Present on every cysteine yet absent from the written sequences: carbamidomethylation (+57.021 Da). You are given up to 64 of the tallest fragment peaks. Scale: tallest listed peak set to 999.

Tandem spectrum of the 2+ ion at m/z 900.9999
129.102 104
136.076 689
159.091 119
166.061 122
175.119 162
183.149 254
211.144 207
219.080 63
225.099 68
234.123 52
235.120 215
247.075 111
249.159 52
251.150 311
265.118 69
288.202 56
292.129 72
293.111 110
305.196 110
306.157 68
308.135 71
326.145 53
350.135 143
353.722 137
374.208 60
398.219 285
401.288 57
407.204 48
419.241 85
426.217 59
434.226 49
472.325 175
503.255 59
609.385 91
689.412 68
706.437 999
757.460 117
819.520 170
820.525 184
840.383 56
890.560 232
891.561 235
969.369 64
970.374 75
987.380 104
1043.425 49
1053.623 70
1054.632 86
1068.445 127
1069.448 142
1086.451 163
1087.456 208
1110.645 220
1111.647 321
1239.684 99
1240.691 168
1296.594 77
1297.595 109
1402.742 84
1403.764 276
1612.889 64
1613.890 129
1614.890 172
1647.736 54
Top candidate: IHFPLTTYAPLISAEK
How sure: probable
Not ruled out: n/a
Molecular formula: C86H133N19O23; Share of listed intensity explained: 20%; Bond coverage: 4 of 15; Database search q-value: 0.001; Taxon: Dreissena polymorpha; Observed mass: 1799.985 Da
Labelled peaks: 129.102 (y(1)-H2O), 136.076 (immonium Y), 251.150 (b(2)), 398.219 (b(3)), 434.226 (y(4)), 757.460 (y(7)), 1403.764 (y(13))

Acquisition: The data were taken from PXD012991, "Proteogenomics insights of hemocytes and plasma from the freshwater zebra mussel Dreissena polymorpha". Material from Dreissena polymorpha was analysed. Proteolysis was carried out with trypsin. Source instrument: Q Exactive.